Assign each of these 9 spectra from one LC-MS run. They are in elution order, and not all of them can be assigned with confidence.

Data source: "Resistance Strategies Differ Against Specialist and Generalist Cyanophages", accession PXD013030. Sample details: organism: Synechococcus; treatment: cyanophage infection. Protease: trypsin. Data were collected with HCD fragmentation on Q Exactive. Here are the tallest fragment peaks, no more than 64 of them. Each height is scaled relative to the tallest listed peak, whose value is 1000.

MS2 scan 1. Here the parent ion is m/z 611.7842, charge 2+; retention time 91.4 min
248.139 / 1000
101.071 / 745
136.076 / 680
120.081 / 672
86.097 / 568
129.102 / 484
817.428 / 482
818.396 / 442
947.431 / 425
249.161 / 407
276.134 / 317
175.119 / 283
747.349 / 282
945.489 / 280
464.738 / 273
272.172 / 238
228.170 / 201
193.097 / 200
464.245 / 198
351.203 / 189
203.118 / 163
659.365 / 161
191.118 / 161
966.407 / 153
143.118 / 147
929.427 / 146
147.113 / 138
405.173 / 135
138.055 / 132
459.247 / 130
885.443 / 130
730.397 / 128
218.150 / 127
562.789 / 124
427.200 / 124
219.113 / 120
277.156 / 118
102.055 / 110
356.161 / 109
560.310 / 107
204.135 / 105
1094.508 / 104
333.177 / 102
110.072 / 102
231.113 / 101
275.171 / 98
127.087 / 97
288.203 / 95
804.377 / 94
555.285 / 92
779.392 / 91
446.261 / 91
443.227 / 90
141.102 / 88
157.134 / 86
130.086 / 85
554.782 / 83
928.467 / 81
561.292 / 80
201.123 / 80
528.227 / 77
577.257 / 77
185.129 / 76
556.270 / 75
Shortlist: unidentified

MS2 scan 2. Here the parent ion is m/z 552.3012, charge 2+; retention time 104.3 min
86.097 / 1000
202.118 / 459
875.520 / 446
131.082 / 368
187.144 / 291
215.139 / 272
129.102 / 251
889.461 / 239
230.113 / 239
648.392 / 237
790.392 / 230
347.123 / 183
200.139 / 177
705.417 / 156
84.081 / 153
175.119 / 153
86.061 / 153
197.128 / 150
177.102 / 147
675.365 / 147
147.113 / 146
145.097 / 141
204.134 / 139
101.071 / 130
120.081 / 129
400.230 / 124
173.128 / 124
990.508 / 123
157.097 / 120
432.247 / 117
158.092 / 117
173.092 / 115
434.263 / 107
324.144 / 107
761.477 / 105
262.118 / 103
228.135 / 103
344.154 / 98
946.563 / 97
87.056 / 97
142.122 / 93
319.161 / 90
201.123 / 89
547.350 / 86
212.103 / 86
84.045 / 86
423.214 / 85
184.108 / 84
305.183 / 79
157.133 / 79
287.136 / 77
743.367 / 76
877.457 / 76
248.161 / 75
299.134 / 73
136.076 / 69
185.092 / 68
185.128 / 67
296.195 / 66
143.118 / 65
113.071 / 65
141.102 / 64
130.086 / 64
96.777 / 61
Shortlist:
- ITVDSGVLD[Carbamidomethyl]K | 0.75
Marked peaks: 84.081 [imm K-NH3] | 86.097 [imm L/I] | 129.102 [y1-H2O] | 130.086 [y1-NH3] | 147.113 [y1] | 187.144 [a2] | 197.128 [b2-H2O] | 215.139 [b2] | 296.195 [b3-H2O] | 319.161 [y2] | 432.247 [y3] | 675.365 [y6] | 790.392 [y7] | 889.461 [y8] | 990.508 [y9]

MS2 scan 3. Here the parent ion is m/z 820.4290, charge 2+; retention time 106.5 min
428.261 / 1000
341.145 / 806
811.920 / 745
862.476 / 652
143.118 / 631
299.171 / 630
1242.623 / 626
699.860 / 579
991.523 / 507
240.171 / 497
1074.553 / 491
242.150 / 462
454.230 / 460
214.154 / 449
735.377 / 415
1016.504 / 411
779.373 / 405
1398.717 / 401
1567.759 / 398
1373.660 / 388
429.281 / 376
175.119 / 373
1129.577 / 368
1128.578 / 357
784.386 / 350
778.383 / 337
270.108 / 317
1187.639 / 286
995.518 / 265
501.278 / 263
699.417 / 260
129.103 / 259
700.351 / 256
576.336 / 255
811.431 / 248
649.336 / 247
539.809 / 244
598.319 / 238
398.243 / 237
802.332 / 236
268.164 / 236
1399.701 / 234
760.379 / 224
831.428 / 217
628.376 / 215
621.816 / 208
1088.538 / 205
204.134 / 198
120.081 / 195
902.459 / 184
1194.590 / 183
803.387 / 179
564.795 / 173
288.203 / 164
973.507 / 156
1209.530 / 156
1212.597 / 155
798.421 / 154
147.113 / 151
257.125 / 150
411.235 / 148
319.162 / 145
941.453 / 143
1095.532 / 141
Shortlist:
- [Carbamidomethyl]-IAGVNHEYATVPGVR | 0.85
Calculated monoisotopic mass: 1638.8478 Da | Intensity explained: 54% | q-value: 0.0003
Marked peaks: 143.118 [a1] | 175.119 [y1] | 214.154 [a2] | 242.150 [b2] | 299.171 [b3] | 398.243 [b4] | 411.235 [y4-NH3] | 428.261 [y4] | 564.795 [y10^2] | 621.816 [y11^2] | 628.376 [y6] | 649.336 [b6] | 699.417 [y7] | 699.860 [y13^2] | 735.377 [y14^2] | 760.379 [b7-H2O] | 778.383 [b7] | 811.431 [prec-H2O^2] | 811.920 [prec-NH3^2] | 862.476 [y8] | 941.453 [b8] | 973.507 [y9-H2O] | 991.523 [y9] | 1095.532 [b10-H2O] | 1128.578 [y10] | 1129.577 [y10 isotope] | 1194.590 [b11-H2O] | 1212.597 [b11] | 1242.623 [y11] | 1398.717 [y13]

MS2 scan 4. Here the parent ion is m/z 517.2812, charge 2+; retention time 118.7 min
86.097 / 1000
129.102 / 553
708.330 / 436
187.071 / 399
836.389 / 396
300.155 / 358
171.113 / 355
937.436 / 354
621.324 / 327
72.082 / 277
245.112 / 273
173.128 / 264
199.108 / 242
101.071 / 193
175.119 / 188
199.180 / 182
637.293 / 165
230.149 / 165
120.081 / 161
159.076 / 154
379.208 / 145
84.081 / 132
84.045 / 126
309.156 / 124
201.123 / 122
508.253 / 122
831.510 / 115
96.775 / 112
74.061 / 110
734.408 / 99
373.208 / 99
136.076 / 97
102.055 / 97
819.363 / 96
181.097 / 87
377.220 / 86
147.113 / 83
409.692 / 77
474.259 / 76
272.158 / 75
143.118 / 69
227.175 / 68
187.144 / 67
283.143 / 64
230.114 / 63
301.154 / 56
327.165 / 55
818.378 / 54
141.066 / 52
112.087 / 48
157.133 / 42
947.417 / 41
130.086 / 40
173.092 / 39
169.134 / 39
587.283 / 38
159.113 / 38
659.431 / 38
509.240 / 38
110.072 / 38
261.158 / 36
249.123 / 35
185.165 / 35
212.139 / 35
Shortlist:
- GELIFTKPE | 0.99
Calculated monoisotopic mass: 1032.5492 Da | Intensity explained: 37% | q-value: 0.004
Marked peaks: 74.061 [imm T] | 84.045 [imm E-H2O] | 84.081 [imm K-NH3] | 86.097 [imm L/I] | 102.055 [imm E] | 120.081 [imm F] | 159.076 [a2] | 187.071 [b2] | 245.112 [y2] | 272.158 [a3] | 300.155 [b3] | 373.208 [y3] | 377.220 [int. FTK] | 474.259 [y4] | 621.324 [y5] | 734.408 [y6]

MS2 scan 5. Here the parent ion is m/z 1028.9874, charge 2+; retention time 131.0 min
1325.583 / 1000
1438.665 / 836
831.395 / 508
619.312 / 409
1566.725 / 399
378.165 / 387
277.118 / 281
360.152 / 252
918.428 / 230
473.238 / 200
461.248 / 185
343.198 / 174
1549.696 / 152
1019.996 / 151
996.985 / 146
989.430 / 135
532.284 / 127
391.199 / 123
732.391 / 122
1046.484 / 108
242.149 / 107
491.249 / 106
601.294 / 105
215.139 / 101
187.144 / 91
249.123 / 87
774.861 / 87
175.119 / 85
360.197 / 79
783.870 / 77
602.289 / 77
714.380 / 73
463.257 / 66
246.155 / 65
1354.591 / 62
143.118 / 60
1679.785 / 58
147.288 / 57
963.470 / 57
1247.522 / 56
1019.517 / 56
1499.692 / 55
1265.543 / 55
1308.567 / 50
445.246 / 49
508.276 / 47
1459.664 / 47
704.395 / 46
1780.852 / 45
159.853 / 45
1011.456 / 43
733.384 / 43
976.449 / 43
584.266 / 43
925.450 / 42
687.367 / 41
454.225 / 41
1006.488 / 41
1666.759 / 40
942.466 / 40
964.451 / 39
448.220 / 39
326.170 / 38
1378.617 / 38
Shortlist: unassigned

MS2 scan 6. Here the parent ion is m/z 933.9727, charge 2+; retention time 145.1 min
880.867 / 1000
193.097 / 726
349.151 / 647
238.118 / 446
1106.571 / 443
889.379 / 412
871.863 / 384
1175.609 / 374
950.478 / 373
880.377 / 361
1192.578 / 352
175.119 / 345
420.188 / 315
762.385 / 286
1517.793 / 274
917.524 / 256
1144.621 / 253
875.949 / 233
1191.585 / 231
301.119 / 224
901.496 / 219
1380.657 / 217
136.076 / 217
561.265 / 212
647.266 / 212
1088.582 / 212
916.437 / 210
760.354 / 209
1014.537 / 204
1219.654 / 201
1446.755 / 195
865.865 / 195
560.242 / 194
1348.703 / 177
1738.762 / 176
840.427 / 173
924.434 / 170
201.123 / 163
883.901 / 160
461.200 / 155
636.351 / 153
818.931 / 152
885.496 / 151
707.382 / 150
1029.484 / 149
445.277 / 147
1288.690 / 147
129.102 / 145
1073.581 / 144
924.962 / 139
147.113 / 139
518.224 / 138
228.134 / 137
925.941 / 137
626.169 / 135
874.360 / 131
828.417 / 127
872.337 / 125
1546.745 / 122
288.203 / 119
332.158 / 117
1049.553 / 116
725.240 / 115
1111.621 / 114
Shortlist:
- ADPYAELGVSSSASAAEIK isolated at M+1 | 0.90
Calculated monoisotopic mass: 1864.9054 Da | Intensity explained: 18% | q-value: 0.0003
Marked peaks: 129.102 [y1-H2O] | 136.076 [imm Y] | 147.113 [y1] | 518.224 [b5] | 647.266 [b6] | 760.354 [b7] | 840.427 [y17^2] | 916.437 [b9] | 950.478 [y10] | 1049.553 [y11] | 1106.571 [y12] | 1219.654 [y13] | 1348.703 [y14]

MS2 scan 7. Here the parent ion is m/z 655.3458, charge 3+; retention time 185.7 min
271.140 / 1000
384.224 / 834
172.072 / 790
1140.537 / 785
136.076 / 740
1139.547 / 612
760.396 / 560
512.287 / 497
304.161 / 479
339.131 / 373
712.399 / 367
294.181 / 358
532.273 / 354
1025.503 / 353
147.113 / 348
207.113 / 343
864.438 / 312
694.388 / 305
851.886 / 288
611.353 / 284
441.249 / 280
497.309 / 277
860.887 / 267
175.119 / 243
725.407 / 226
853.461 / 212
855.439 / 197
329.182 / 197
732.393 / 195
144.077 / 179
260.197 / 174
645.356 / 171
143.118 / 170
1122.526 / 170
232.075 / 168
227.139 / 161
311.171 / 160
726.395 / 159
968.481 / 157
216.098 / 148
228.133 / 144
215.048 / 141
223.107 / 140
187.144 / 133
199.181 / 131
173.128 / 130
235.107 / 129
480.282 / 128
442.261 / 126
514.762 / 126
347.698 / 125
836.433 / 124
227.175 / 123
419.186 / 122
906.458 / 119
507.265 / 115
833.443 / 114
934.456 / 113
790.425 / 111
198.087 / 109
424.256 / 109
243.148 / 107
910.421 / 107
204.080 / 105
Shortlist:
- [Carbamidomethyl]-GGVIINTLNGDQNVAFFK | 0.75
Marked peaks: 144.077 [a2] | 147.113 [y1] | 172.072 [b2] | 198.087 [int. NT-H2O] | 199.181 [int. II-CO] | 216.098 [int. NT] | 227.175 [int. II] | 228.133 [int. IN] | 243.148 [a3] | 271.140 [b3] | 294.181 [y2] | 311.171 [int. INT-H2O] | 329.182 [int. INT] | 384.224 [b4] | 441.249 [y3] | 497.309 [b5] | 512.287 [y4] | 611.353 [b6] | 694.388 [b7-H2O] | 712.399 [b7] | 836.433 [y7-NH3] | 853.461 [y7] | 968.481 [y8] | 1025.503 [y9] | 1122.526 [y10-NH3] | 1139.547 [y10]

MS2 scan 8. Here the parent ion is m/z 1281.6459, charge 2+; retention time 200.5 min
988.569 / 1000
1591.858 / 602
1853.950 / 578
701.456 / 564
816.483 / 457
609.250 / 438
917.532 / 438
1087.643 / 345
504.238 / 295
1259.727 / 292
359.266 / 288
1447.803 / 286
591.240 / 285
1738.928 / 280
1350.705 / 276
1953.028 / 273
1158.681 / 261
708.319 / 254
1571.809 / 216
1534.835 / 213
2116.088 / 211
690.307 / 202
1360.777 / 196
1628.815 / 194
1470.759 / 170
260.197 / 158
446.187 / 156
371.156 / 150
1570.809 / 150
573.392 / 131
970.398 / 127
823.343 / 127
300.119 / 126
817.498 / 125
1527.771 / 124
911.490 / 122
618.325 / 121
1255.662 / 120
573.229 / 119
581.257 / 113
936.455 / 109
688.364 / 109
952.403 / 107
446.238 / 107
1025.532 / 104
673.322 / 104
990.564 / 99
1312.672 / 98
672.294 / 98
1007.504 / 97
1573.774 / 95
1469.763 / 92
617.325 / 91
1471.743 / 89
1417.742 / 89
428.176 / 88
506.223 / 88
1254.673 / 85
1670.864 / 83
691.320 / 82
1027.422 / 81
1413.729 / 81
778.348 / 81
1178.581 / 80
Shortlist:
- DTTAGYVDFGSSTTAVATN[Deamidated]GATIVLK isolated at M+1 | 0.90
Calculated monoisotopic mass: 2560.2544 Da | Intensity explained: 67%
Marked peaks: 260.197 [y2] | 300.119 [b3-H2O] | 359.266 [y3] | 371.156 [b4-H2O] | 428.176 [b5-H2O] | 446.187 [b5] | 573.392 [y5] | 581.257 [a6] | 591.240 [b6-H2O] | 609.250 [b6] | 690.307 [b7-H2O] | 701.456 [y7] | 708.319 [b7] | 816.483 [y8] | 823.343 [b8] | 917.532 [y9] | 952.403 [b9-H2O] | 988.569 [y10] | 1087.643 [y11] | 1158.681 [y12] | 1259.727 [y13] | 1360.777 [y14] | 1447.803 [y15] | 1534.835 [y16] | 1591.858 [y17] | 1738.928 [y18] | 1853.950 [y19] | 1953.028 [y20] | 2116.088 [y21]

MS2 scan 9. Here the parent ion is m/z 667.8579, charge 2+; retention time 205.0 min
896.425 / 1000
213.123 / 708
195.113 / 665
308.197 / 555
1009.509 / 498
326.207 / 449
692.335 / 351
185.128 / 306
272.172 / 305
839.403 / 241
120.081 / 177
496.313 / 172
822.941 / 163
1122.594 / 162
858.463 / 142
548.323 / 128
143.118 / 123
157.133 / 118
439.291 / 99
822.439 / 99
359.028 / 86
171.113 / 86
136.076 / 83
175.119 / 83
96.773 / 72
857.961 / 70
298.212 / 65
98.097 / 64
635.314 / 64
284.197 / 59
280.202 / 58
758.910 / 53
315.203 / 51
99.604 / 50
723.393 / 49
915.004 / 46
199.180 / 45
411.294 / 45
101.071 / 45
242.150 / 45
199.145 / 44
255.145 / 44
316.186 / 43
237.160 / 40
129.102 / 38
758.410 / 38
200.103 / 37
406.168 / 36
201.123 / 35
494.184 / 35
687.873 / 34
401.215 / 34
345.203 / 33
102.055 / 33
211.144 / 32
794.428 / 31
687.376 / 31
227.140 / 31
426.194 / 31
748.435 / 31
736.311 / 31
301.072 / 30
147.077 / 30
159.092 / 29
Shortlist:
- [Delta:H(2)C(2)]-VSILGFGSFEPR | 0.90
Calculated monoisotopic mass: 1333.7030 Da | Intensity explained: 75% | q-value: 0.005
Marked peaks: 98.097 [a1] | 102.055 [imm E] | 120.081 [imm F] | 143.118 [int. LG-CO] | 171.113 [int. LG] | 175.119 [y1] | 185.128 [a2] | 195.113 [b2-H2O] | 201.123 [int. SI] | 213.123 [b2] | 255.145 [y2-NH3] | 272.172 [y2] | 284.197 [int. ILG] | 298.212 [a3] | 308.197 [b3-H2O] | 326.207 [b3] | 401.215 [y3] | 411.294 [a4] | 439.291 [b4] | 496.313 [b5] | 635.314 [y5] | 692.335 [y6] | 839.403 [y7] | 896.425 [y8] | 1009.509 [y9] | 1122.594 [y10]